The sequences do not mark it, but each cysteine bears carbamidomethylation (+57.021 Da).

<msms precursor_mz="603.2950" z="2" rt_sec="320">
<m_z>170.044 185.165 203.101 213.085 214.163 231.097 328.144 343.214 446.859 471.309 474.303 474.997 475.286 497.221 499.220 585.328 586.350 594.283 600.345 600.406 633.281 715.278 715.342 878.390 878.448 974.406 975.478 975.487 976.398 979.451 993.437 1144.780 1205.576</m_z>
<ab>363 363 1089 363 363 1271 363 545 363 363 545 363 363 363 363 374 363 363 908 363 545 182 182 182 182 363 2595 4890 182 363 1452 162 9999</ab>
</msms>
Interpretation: TEPYEDKPAR
How sure: 0.90
Modified residues: none; Elemental formula: C52H80N14O19; Theoretical neutral mass: 1204.5724 Da; Precursor error: +2.5 ppm; Explained intensity: 30%; Bonds covered: 4 of 9; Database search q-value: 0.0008
Ions assigned:
a2	203.101
b2-H2O	213.085
b2	231.097
b3	328.144
y3	343.214
y4	471.309
parent-H2O++	594.283
y7	878.448
y8	975.487

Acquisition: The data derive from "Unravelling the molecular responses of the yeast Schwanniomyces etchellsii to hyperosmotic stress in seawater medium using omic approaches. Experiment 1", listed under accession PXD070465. Sample details: organism: Schwanniomyces etchellsii; strain: CECT 11406; material: yeast cells. Enzymatic digestion was performed using trypsin. Tandem mass spectra were obtained on TripleTOF 6600+.